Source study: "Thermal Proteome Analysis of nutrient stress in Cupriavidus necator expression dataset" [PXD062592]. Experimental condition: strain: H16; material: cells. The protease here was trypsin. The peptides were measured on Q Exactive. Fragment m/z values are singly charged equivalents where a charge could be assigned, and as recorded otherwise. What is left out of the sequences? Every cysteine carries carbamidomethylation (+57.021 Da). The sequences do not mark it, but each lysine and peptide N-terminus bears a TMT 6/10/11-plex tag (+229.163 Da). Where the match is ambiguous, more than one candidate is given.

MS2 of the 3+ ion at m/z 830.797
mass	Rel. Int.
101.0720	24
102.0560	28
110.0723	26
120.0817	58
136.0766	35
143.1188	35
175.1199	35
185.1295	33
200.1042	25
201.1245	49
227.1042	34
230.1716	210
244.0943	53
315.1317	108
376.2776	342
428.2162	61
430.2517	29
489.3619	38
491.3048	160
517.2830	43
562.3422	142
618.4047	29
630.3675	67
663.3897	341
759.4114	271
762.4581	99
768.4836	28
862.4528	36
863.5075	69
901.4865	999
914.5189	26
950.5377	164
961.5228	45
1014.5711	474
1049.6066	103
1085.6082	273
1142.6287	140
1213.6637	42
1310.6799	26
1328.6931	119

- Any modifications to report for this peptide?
  No.

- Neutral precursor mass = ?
  It is 2489.369 Da, since (m/z − 1.00728) × 3 gives that value.

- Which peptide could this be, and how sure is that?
  AESIEAALAGADIVSTVTADK
Estimated probability: 99%

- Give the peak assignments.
  E immonium = 102.0560, int(AL) = 185.1295, int(AGA) = 200.1042, int(SI) = 201.1245, intact tag = 230.1716, int(GAD) = 244.0943, int(AGAD) = 315.1317, y1 = 376.2776, b2 = 430.2517, y2 = 491.3048, b3 = 517.2830, y3 = 562.3422, b4 = 630.3675, y4 = 663.3897, b5 = 759.4114, y5 = 762.4581, y6 = 863.5075, b7 = 901.4865, y7 = 950.5377, b8 = 1014.5711, y8 = 1049.6066, b9 = 1085.6082, b10 = 1142.6287, b11 = 1213.6637, b12-H2O = 1310.6799, b12 = 1328.6931